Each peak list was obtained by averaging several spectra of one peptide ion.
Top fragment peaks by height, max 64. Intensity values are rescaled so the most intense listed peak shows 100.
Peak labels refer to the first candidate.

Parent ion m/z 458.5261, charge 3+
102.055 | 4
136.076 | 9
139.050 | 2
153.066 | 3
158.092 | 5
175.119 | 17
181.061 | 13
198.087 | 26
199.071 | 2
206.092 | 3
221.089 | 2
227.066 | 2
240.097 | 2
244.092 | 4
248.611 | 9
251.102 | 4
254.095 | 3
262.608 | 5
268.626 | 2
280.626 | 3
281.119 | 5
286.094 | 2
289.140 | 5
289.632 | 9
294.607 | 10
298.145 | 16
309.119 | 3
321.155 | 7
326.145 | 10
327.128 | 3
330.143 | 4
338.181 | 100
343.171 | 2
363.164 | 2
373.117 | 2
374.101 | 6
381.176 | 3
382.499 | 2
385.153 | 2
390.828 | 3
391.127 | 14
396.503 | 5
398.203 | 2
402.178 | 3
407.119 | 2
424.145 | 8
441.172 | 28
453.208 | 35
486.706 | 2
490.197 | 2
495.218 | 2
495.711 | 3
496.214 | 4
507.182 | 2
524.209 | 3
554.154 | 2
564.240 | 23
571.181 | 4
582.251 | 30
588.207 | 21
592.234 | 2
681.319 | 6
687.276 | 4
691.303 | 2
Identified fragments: y1 +R 175.119 | y2 +Y 338.181 | y3 +D 453.208 | y4 +E 582.251 | y1-NH3 158.092 | y2-NH3 321.155 | y4-H2O 564.240 | prec²⁺ 687.276 | imm(E) 102.055 | imm(Y) 136.076
Rank 1: LSDSSAAC(cam)EDYR - strong
PTMs: carbamidomethylation on C8; Calculated monoisotopic mass: 1372.5565 Da; Intensity explained: 45%; Backbone bonds with an ion: 4 of 11

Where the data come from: Species sampled: Homo sapiens. Method used for fragmentation: HCD.